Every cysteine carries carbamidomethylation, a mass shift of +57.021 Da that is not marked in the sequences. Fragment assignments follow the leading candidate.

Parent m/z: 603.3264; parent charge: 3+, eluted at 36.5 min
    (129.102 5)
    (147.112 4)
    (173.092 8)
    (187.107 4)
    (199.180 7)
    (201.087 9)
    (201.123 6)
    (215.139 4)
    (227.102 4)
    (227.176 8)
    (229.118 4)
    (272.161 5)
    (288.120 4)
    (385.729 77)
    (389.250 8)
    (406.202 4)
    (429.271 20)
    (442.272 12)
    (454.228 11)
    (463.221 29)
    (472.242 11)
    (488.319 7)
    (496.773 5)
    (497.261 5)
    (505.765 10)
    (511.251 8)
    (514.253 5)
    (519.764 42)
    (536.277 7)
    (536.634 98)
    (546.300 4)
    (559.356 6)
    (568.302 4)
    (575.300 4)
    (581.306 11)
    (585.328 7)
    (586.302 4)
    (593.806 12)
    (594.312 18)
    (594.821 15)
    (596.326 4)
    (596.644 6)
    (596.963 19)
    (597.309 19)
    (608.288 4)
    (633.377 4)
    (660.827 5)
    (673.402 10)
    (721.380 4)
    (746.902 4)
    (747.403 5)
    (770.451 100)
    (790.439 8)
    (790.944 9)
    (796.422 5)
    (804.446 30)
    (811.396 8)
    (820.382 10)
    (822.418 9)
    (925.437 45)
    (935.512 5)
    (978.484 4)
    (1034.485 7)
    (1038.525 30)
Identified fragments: 389.250 (y_3), 488.319 (y_4), 559.356 (y_5), 673.402 (y_6), 770.451 (y_7), 385.729 (y_7++), 442.272 (y_8++), 804.446 (y_14++), 536.634 (y_14+++), 201.087 (b_2), 811.396 (b_7), 406.202 (b_7++), 925.437 (b_8), 463.221 (b_8++), 1038.525 (b_9), 519.764 (b_9++), 660.827 (b_12++), 511.251 (b_9-NH3++), 173.092 (a_2), 201.123 (int. DL-CO), 215.139 (int. IT), 227.102 (int. PE), 229.118 (int. DL)
Peptide: AERPEDLNLPNAVITR
Est. probability: 99%
Formula: C77H130N24O26 | Monoisotopic mass: 1806.9588 Da | Precursor error: -0.8 ppm | Share of listed intensity explained: 64% | Bond coverage: 8 of 15 | Residues whose order the peaks leave open: A1-E2, R3-L7, I14-R16

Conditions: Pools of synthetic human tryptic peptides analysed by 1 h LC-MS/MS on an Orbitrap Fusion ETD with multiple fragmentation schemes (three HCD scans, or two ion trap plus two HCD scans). The sample: run type: standard. Fragmentation: HCD. Sample: chemically synthesised peptides.